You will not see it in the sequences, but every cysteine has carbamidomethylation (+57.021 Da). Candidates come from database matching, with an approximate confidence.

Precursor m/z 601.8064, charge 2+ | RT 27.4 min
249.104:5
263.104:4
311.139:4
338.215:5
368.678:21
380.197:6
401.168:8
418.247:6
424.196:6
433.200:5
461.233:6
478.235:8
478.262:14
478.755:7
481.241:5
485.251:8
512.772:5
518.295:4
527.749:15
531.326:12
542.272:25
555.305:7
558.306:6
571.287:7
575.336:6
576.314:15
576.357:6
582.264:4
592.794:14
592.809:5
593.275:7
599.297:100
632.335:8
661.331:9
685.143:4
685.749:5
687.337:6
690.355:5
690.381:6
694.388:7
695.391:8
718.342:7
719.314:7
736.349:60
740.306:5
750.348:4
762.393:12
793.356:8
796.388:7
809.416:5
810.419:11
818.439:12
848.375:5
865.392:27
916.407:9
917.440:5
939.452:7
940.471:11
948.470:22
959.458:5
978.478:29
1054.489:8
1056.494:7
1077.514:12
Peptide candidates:
- [Gln->pyro-Glu]-QILEHGGFYR (confident, 99%)
PTMs: cyclisation to pyroglutamate on the N-terminus
Calculated monoisotopic mass: 1201.5880 Da
Precursor mass error: +8.5 ppm
Intensity explained: 48%
Bonds covered: 6 of 9
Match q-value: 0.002
Labelled peaks:
599.297	y5
736.349	y6
978.478	y8
865.392	y7
542.272	y4
368.678	y6++
592.794	p-H2O++
661.331	b6
485.251	y3
718.342	b7
719.314	y6-NH3
424.196	y7-H2O++
690.355	a7
433.200	y7++
848.375	y7-NH3
311.139	internal-FY
582.264	y5-NH3

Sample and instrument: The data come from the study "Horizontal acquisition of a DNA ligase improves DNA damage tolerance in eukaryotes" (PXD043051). The sample was prepared from Adineta vaga. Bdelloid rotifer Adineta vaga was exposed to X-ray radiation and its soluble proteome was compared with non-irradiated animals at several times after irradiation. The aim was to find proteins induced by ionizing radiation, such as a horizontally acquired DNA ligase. Recorded for this sample: material: whole animal soluble protein extract. The enzyme used for digestion was trypsin. Data were collected on timsTOF Pro.